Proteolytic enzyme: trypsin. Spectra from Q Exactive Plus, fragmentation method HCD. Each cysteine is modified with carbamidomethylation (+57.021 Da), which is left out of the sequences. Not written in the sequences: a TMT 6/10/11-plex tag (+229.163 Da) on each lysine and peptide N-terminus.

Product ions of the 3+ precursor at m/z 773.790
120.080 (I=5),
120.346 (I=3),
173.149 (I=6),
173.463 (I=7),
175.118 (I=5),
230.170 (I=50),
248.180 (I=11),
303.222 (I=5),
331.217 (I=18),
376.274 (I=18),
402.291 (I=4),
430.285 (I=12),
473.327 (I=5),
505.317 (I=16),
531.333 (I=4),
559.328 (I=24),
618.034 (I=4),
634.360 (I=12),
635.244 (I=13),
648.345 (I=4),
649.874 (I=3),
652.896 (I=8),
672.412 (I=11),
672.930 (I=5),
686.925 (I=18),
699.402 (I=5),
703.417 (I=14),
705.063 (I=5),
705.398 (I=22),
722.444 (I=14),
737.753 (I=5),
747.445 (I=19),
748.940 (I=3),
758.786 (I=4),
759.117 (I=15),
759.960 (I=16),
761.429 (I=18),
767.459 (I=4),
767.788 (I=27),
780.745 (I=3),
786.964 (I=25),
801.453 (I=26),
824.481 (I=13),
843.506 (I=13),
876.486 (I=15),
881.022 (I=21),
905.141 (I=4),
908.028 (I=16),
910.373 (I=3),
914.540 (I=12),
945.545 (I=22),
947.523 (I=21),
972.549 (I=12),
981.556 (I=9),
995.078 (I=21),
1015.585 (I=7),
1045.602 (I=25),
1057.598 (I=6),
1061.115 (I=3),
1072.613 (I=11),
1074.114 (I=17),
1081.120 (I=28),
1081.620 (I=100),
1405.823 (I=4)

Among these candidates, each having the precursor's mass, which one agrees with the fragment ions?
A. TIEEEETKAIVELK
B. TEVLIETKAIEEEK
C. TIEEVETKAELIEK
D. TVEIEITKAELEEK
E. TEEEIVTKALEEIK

Best fit: D
Match counts for b and y ions: 4 for A, 21 for B, 8 for C, 27 for D and 6 for E.

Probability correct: 0.99
Identified fragments: tag ion at 230.17, a1+ at 303.22, b1+ at 331.22, y1+ at 376.27, a2+ at 402.29, b2+ at 430.29, y2+ at 505.32, a3+ at 531.33, b3+ at 559.33, y3+ at 634.36, y7++ at 652.90, b4+ at 672.41, b8++ at 686.93, y8++ at 703.42, b9++ at 722.44, y4+ at 747.45, y9++ at 759.96, p-H2O+++ at 767.79, b10++ at 786.96, b5+ at 801.45, y10++ at 824.48, b11++ at 843.51, y5+ at 876.49, y11++ at 881.02, b12++ at 908.03, b6+ at 914.54, y12++ at 945.55, y6+ at 947.52, b13++ at 972.55, y13++ at 995.08, b7+ at 1015.59, y8+ at 1405.82